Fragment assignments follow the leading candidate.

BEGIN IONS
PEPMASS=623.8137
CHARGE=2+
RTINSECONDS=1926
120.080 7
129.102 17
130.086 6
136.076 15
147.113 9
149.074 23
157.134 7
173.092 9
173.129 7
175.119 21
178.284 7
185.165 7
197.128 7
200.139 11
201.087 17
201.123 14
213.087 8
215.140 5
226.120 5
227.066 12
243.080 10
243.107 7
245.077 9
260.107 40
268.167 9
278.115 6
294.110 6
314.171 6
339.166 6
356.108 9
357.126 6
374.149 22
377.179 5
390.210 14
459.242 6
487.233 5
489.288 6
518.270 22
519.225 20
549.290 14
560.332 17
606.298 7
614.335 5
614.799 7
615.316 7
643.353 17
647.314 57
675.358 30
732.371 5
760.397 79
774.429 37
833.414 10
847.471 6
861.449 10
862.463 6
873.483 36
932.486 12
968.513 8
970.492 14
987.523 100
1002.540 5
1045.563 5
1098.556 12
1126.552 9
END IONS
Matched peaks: [(175.119, "y1 +R"), (390.210, "y3 +SQ"), (518.270, "y4 +Q"), (647.314, "y5 +E"), (760.397, "y6 +L"), (873.483, "y7 +L"), (987.523, "y8 +N"), (260.107, "b2 +MQ"), (374.149, "b3 +N"), (487.233, "b4 +L"), (970.492, "y8-NH3"), (1098.556, "y9-NH3"), (549.290, "y9-H2O++"), (243.080, "b2-NH3"), (357.126, "b3-NH3"), (459.242, "a4"), (243.107, "int(QN)")]
First choice: MQNLLEQSQR, 0.99
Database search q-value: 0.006
Precursor neutral mass: 1245.613 Da

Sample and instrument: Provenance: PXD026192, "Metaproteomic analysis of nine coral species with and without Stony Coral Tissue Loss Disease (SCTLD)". Proteolysis: trypsin. Run on Orbitrap Fusion Lumos.